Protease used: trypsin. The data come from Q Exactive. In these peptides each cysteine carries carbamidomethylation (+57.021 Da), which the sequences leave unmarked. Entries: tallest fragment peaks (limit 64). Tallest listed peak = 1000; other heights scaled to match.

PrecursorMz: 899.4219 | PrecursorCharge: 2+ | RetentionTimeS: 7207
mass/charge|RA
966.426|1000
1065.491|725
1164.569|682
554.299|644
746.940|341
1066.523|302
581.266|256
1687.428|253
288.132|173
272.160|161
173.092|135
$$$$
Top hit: GDGVGTFVVGVNDDQYR
Reliability: 90%
Calculated monoisotopic mass: 1796.8329 Da
Precursor mass error: -2.1 ppm
Share of listed intensity explained: 57%
Cleavages seen: 4 of 16
Measured neutral mass: 1796.829 Da
Identified fragments: 966.426 y8, 1065.491 y9, 1164.569 y10, 581.266 y4